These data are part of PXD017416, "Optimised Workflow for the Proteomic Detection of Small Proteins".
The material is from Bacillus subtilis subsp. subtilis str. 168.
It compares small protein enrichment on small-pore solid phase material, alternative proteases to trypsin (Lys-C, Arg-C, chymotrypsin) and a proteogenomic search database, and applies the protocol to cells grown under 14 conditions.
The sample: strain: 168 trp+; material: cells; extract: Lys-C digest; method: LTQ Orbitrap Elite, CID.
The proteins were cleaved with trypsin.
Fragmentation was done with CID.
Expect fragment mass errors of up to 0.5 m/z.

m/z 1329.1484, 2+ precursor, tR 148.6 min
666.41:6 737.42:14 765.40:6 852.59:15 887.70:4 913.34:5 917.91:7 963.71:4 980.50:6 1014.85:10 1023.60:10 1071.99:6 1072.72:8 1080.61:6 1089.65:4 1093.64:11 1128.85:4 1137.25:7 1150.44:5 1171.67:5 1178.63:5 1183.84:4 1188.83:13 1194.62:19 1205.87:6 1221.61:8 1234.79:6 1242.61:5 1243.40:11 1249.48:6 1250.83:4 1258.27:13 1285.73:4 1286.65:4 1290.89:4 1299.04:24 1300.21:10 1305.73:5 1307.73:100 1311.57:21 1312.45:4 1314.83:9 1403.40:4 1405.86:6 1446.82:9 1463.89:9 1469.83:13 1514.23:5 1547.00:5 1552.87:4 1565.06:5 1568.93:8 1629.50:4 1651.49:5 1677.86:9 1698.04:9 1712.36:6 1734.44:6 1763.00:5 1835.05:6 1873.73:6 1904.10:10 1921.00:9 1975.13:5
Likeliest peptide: [Carbamyl]-VLEINPNHEVFQTLQDAFEQDK
Certainty: 0.85
Mods: carbamylation on the N-terminus; Elemental formula: C117H177N31O40; Theoretical neutral mass: 2656.2769 Da; Share of listed intensity explained: 61%; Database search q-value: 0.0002; From protein: Chaperone protein HtpG (htpG, P46208); Location: 568-589; Organism: Bacillus subtilis; Order not shown by the fragments: L2-E3, P6-N7, F11-Q12, F18-K22
Peak assignments: y5 (666.41), y6 (737.42), y7 (852.59), y8 (980.50), y17-H2O++ (1014.85), y17++ (1023.60), b9-NH3 (1072.72), y18++ (1080.61), b9 (1089.65), y9 (1093.64), y19++ (1137.25), b10-NH3 (1171.67), b10 (1188.83), y10 (1194.62), y21++ (1258.27), y11-NH3 (1305.73), a11 (1307.73), b12-NH3 (1446.82), b12 (1463.89), y12 (1469.83), b13-H2O (1547.00), b13 (1565.06), y13 (1568.93), b14 (1677.86), y14 (1698.04), y15 (1835.05), b16-NH3 (1904.10), b16 (1921.00), b17-NH3 (1975.13)